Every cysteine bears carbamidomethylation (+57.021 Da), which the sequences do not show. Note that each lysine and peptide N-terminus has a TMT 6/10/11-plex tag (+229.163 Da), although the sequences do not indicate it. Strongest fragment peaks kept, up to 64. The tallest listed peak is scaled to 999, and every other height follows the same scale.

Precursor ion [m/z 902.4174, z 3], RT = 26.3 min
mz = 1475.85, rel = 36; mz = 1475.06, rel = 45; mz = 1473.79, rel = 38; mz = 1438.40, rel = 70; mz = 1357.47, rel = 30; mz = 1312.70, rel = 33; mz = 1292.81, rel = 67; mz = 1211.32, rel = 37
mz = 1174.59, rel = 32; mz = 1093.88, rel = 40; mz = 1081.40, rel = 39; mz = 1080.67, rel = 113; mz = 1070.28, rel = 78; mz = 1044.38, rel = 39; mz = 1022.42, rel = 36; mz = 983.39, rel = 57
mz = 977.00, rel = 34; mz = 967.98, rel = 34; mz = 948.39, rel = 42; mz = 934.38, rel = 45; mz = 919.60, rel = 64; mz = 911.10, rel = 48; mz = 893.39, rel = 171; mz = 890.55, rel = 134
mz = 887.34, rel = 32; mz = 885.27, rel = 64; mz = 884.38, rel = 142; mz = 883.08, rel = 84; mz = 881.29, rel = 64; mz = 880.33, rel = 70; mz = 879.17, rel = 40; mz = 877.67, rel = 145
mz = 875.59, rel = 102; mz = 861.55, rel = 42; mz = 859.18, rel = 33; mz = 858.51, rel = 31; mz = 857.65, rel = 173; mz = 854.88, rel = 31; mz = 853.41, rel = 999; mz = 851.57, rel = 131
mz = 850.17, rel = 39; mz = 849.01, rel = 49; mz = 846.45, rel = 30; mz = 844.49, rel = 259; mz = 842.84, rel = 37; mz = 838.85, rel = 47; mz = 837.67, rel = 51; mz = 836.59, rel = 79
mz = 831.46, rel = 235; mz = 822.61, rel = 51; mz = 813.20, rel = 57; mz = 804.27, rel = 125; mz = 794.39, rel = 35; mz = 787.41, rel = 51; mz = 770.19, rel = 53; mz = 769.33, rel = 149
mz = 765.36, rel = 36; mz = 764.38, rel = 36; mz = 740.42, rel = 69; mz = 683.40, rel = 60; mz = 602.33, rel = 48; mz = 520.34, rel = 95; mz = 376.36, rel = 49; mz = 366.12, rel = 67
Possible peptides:
- LESIDNHS(+79.97)STGGQSDQGYGSK (0.40)
- LESIDNHSS(+79.97)TGGQSDQGYGSK (0.30)
- LESIDNHSST(+79.97)GGQSDQGYGSK (0.20)
- LES(+79.97)IDNHSSTGGQSDQGYGSK (0.05)
Measured neutral mass: 2704.230 Da
Peak annotations, taking the likeliest candidate:
- 376.36: y1
- 520.34: y3
- 683.40: y4
- 740.42: y5
- 1312.70: y11
- 787.41: b5
- 919.60: b15^2
- 851.57: y6-NH3
- 884.38: b6-NH3
- 813.20: b14-H3PO4^2
- 934.38: b16-H3PO4^2
- 1044.38: b18-H3PO4^2
- 769.33: b13-H3PO4^2 or b5-H2O
- 885.27: b6-NH3+i

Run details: Organism: Homo sapiens. Cleavage enzyme: trypsin. Instrument: Orbitrap Fusion Lumos (fragmentation by CID). The fragment scans are low resolution (about ±0.5 m/z).